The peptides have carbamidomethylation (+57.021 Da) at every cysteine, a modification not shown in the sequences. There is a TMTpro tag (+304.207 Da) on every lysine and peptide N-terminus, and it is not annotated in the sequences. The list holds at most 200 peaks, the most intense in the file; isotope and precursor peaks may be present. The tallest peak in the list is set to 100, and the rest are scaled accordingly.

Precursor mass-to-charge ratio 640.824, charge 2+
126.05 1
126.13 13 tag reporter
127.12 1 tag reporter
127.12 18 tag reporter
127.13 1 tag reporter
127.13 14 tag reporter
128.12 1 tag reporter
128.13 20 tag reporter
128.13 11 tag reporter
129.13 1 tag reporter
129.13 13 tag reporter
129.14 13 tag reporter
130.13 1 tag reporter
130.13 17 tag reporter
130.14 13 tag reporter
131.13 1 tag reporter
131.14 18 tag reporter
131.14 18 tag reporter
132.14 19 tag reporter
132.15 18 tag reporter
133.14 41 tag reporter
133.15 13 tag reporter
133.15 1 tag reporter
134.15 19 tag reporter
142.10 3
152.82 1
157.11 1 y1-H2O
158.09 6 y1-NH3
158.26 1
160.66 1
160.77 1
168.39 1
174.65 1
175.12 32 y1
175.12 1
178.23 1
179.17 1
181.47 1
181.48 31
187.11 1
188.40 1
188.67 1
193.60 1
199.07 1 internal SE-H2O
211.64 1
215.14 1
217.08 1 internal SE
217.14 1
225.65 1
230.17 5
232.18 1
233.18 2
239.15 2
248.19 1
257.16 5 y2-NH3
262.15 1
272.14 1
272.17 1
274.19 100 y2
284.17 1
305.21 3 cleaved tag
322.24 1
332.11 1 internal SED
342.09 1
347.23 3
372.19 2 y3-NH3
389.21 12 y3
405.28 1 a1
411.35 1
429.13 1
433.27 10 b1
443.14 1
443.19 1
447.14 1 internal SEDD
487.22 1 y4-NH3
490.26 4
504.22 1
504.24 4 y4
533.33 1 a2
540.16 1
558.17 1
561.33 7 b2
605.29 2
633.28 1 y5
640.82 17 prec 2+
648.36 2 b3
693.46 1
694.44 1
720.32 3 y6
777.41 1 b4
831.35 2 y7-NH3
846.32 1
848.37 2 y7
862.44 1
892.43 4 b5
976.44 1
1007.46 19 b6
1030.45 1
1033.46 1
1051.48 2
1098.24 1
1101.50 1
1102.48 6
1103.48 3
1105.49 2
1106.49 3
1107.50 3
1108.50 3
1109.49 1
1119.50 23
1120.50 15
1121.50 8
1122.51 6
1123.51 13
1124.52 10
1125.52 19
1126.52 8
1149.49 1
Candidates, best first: {"QQSEDDVR": "99%"}
Mods: only the fixed ones | Formula: C45[13C]7H86N14[15N]2O21 | Intensity explained: 71% | Bond coverage: 7 of 7

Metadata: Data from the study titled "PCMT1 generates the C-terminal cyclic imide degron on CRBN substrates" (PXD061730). Species listed for the study: Homo sapiens and Mus musculus. Recorded for this sample: run type: fraction series; material: hippocampus; tmt channels: wild type and Crbn knockout mice (4 each); fraction: 7. Digest: trypsin. Peptides were fragmented with HCD and the spectra were recorded on Orbitrap Eclipse.